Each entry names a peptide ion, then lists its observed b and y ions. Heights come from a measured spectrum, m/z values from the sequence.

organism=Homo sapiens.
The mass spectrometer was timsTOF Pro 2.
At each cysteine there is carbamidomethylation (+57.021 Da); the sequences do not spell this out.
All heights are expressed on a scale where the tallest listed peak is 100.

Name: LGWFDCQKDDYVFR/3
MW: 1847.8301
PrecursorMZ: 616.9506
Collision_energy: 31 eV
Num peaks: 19
322.19 39 y2
357.19 36 b3
407.69 35 y6 2+
421.26 43 y3
535.77 38 y8 2+
584.32 27 y4
615.78 43 y9 2+
633.27 50 b10 2+
673.30 56 y10 2+
699.35 42 y5
746.83 100 y11 2+
814.37 30 y6
837.87 47 b13 2+
839.87 36 y12 2+
868.38 83 y13 2+
942.47 28 y7
1070.53 39 y8
1230.56 36 y9
1492.65 14 y11

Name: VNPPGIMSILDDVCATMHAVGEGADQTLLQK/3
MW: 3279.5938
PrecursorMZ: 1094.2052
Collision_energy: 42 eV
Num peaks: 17
408.22 37 b4
501.34 28 y4
578.33 47 b6
709.37 62 b7
796.40 48 b8
849.93 85 y16 2+
909.49 32 b9
1011.98 64 b19 2+
1022.57 40 b10
1061.51 24 b20 2+
1154.54 38 b22 2+
1159.60 32 y11
1186.56 100 y22 2+
1276.08 45 b25 2+
1286.62 34 y24 2+
1352.14 27 y25 2+
1534.25 47 y29 2+

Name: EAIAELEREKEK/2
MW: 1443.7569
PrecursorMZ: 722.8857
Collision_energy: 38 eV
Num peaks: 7
514.25 100 b5
689.39 89 y5
931.52 81 y7
1060.56 63 y8
1131.60 37 y9
1169.62 81 b10
1298.66 33 b11

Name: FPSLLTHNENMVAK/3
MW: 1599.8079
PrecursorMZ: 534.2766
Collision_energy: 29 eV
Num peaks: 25
245.13 39 b2
317.22 13 y3
332.16 18 b3
398.72 21 b7 2+
445.24 19 b4
448.26 22 y4
471.73 40 y8 2+
522.25 45 y9 2+
562.30 12 y5
577.29 22 b10 2+
578.79 53 y10 2+
635.33 42 y11 2+
642.81 15 b11 2+
659.38 15 b6
678.85 100 y12 2+
691.34 35 y6
692.34 13 b12 2+
727.38 86 y13 2+
727.86 100 b13 2+
805.39 52 y7
942.45 23 y8
1043.49 23 y9
1153.56 10 b10
1156.58 22 y10
1356.69 12 y12

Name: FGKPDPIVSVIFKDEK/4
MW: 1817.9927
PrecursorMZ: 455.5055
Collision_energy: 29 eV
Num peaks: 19
276.16 88 y2
321.67 100 b6 2+
333.19 63 b3
391.18 63 y3
430.24 57 b4
519.28 67 y4
532.80 87 y9 2+
545.27 18 b5
637.87 81 y11 2+
642.32 44 b6
666.35 60 y5
755.41 41 b7
779.43 67 y6
854.48 46 b8
878.50 46 y7
941.51 18 b9
965.53 43 y8
1064.60 42 y9
1274.74 53 y11

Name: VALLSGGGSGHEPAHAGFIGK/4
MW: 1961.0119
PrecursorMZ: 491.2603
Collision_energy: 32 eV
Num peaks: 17
204.13 4 y2
365.21 34 y7 2+
449.25 92 y9 2+
464.29 35 y4
521.31 100 y5
582.30 39 y11 2+
592.35 47 y6
610.81 50 y12 2+
682.84 47 y14 2+
729.40 54 y7
739.86 36 y16 2+
783.38 49 y17 2+
800.44 16 y8
839.92 42 y18 2+
897.49 28 y9
1026.54 13 y10
1220.62 28 y12

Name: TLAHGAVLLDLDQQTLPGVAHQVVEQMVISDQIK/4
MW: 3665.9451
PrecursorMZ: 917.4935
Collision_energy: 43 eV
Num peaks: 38
260.20 46 y2
423.24 50 b4
480.26 33 b5
496.28 42 b10 2+
503.28 78 y4
551.29 24 b6
552.82 38 b11 2+
590.31 33 y5
595.81 37 y10 2+
610.34 44 b12 2+
645.34 43 y11 2+
650.36 51 b7
674.37 41 b13 2+
703.40 54 y6
738.40 40 b14 2+
763.45 22 b8
788.92 72 b15 2+
802.47 42 y7
827.44 26 y14 2+
876.53 46 b9
933.51 52 y8
941.00 38 y17 2+
989.52 85 y18 2+
991.56 24 b10
1007.55 38 b20 2+
1046.07 41 y19 2+
1061.57 14 y9
1096.59 100 y20 2+
1104.64 35 b11
1160.62 39 y21 2+
1190.61 42 y10
1219.67 23 b12
1224.65 28 y22 2+
1239.18 39 b24 2+
1347.73 30 b13
1367.73 22 b26 2+
1516.80 22 y13
1576.83 21 b15

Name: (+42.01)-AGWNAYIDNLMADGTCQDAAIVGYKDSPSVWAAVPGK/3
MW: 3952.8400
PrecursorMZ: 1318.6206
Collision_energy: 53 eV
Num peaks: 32
301.19 23 y3
357.16 35 b3
400.26 17 y4
457.76 2 y9 2+
471.20 28 b4
471.29 12 y5
542.24 100 b5
542.33 7 y6
671.36 18 y13 2+
705.30 57 b6
728.41 22 y7
752.89 24 y14 2+
781.40 22 y15 2+
818.38 41 b7
830.94 20 y16 2+
887.48 25 y17 2+
923.00 18 y18 2+
933.41 10 b8
958.52 12 y19 2+
1016.03 18 y20 2+
1047.45 20 b9
1098.59 17 y11
1160.08 18 y22 2+
1160.54 29 b10
1213.62 22 y12
1239.11 21 y24 2+
1291.58 8 b11
1296.62 14 y25 2+
1332.14 12 y26 2+
1397.66 21 y27 2+
1454.20 18 y28 2+
1568.74 19 y30 2+

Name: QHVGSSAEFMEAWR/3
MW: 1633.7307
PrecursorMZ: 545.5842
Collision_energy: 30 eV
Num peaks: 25
266.12 23 b2
298.64 16 b6 2+
334.16 15 b7 2+
346.66 11 y5 2+
361.20 27 y2
365.19 31 b3
398.68 12 b8 2+
420.20 13 y6 2+
422.21 2 b4
432.24 38 y3
472.22 34 b9 2+
484.72 13 y7 2+
509.25 16 b5
520.24 16 y8 2+
561.28 46 y4
596.28 14 b6
667.32 29 b7
692.32 10 y5
796.36 100 b8
839.39 81 y6
943.43 25 b9
968.43 8 y7
1039.47 16 y8
1074.47 3 b10
1126.50 7 y9

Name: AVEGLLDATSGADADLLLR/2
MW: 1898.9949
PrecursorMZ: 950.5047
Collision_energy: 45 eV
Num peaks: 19
357.18 62 b4
401.29 68 y3
470.26 100 b5
583.34 83 b6
629.40 75 y5
698.37 50 b7
769.41 99 b8
815.46 38 y7
870.46 56 b9
886.50 46 y8
943.52 44 y9
957.49 45 b10
1014.51 48 b11
1030.55 81 y10
1085.55 40 b12
1131.60 42 y11
1202.64 49 y12
1317.66 23 y13
1430.75 34 y14

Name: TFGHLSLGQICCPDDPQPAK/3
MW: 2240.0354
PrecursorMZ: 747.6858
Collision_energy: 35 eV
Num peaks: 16
315.20 50 y3
434.21 24 y8 2+
540.31 100 y5
556.29 53 b5
594.24 67 y10 2+
643.32 51 b6
655.34 40 y6
756.40 51 b7
867.42 67 y8
941.48 57 b9
1027.45 70 y9
1054.57 42 b10
1070.50 50 y19 2+
1187.48 16 y10
1214.60 28 b11
1374.63 34 b12